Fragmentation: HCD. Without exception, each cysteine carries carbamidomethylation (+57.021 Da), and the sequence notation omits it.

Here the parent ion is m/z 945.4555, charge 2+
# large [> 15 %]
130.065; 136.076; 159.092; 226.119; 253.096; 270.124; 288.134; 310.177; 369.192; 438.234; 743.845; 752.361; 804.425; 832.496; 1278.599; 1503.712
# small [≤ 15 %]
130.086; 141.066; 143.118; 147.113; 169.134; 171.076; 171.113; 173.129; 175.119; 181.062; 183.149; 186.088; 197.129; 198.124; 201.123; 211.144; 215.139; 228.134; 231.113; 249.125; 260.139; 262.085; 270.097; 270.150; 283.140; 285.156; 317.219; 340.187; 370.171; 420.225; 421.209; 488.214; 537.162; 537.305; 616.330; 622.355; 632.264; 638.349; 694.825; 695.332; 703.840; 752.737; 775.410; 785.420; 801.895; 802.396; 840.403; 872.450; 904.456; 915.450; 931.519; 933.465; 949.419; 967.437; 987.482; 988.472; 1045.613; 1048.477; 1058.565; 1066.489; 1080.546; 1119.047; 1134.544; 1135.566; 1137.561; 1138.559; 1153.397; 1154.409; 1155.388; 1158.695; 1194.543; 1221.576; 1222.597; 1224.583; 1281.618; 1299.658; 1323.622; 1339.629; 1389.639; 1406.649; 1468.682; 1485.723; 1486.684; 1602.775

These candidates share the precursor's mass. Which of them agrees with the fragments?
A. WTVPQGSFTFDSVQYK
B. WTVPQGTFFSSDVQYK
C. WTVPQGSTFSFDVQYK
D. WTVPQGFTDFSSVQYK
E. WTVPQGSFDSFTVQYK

Option E: WTVPQGSFDSFTVQYK. Matches among the b and y ions: 15 for A, 13 for B, 14 for C, 13 for D and 18 for E.

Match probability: 0.99
Ion assignments:
m/z 147.11: y1
m/z 310.18: y2
m/z 438.23: y3
m/z 537.31: y4
m/z 638.35: y5
m/z 785.42: y6
m/z 872.45: y7
m/z 987.48: y8
m/z 1134.54: y9
m/z 1221.58: y10
m/z 1278.60: y11
m/z 1406.65: y12
m/z 703.84: y12(2+)
m/z 1503.71: y13
m/z 752.36: y13(2+)
m/z 1602.78: y14
m/z 801.90: y14(2+)
m/z 288.13: b2
m/z 130.09: y1-17
m/z 420.23: y3-18
m/z 421.21: y3-17
m/z 1389.64: y12-17
m/z 694.83: y12-18(2+)
m/z 1486.68: y13-17
m/z 743.85: y13-17(2+)
m/z 270.12: b2-18
m/z 369.19: b3-18
m/z 260.14: a2
m/z 169.13: int. VP-28
m/z 173.13: int. TV-28
m/z 186.09: int. QG
m/z 197.13: int. VP
m/z 198.12: int. PQ-28
m/z 201.12: int. TV
m/z 226.12: int. PQ
m/z 228.13: int. VQ
m/z 231.11: int. FT-18
m/z 249.13: int. FT
m/z 283.14: int. PQG
m/z 370.17: int. PQGS
m/z 632.26: int. PQGSFD
m/z 136.08: immonium Y
m/z 159.09: immonium W